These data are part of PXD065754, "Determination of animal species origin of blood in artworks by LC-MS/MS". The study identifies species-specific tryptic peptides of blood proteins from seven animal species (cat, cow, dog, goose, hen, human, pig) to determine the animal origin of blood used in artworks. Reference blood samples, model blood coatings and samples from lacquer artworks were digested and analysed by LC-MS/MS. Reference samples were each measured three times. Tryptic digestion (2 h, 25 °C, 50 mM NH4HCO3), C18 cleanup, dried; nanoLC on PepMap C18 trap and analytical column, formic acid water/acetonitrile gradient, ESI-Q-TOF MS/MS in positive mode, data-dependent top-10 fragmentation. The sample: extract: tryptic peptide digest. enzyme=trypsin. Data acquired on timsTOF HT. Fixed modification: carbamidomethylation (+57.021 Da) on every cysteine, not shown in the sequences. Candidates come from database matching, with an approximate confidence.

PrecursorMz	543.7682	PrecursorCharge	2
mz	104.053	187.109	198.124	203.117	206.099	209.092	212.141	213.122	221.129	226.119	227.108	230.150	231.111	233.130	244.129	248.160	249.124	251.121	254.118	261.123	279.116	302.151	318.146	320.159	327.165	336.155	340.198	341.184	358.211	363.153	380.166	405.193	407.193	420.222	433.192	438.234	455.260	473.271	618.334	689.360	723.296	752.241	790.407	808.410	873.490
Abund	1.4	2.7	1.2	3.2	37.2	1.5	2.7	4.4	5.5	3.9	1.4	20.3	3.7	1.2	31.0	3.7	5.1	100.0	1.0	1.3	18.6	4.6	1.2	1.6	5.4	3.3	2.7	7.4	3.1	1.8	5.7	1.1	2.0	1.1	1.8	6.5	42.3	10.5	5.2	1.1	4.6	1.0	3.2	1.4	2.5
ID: MFTAYPQTK, high
Modifications: none
Formula: C50H75N11O14S
Calculated monoisotopic mass: 1085.5216 Da
Neutral mass: 1085.522 Da
Residues the ladder does not order: M1-F2, A4-Y5, P6-Q7, T8-K9
Matched peaks: 104.053 immonium M; 198.124 int PQ-CO; 221.129 int FT-CO; 226.119 int PQ; 230.150 y2-H2O; 231.111 int FT-H2O; 233.130 int YP-CO; 248.160 y2; 249.124 int FT; 251.121 a2; 261.123 int YP; 279.116 b2; 302.151 int FTA-H2O; 318.146 int TAY-H2O; 320.159 int FTA; 327.165 int PQT; 336.155 int TAY; 358.211 y3-H2O; 380.166 b3; 433.192 b4-H2O; 455.260 y4-H2O; 473.271 y4; 689.360 y6-H2O; 790.407 y7-H2O; 808.410 y7